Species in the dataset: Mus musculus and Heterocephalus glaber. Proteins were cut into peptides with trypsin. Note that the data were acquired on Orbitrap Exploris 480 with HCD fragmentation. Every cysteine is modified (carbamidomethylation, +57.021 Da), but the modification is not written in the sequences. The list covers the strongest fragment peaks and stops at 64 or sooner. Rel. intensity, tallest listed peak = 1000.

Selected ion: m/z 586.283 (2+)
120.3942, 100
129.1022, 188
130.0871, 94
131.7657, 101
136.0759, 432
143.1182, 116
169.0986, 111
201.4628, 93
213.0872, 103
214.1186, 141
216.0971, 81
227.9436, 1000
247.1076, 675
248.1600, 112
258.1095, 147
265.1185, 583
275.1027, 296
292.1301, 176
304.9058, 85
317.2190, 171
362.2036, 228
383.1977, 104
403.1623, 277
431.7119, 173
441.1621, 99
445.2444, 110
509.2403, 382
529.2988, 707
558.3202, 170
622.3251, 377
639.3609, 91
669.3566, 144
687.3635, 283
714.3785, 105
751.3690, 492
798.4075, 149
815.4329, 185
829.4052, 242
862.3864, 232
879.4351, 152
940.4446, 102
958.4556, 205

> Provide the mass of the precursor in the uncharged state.
(m/z − 1.00728) × 2 = 1170.551 Da.

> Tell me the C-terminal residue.
Residue: lysine (K).

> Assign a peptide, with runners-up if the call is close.
VNEDGQPDLGK
How sure: 99%
Alternatives: none

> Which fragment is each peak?
317.2190 y3, 529.2988 y5, 714.3785 y7, 829.4052 y8, 958.4556 y9, 214.1186 b2, 129.1022 y1-H2O, 130.0871 y1-NH3, 940.4446 y9-H2O, 441.1621 b4-NH3

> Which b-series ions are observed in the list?
b2.

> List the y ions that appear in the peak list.
y3, y5, y7, y8 and y9.

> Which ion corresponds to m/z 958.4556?
mz=958.4556; ion=y9; description=the last 9 residues (EDGQPDLGK), charge 1+

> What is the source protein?
Cytochrome c oxidase assembly factor 7 (Coa7, Q921H9, Mus musculus), residues 123 to 133 (other genes whose proteins hold it: 1).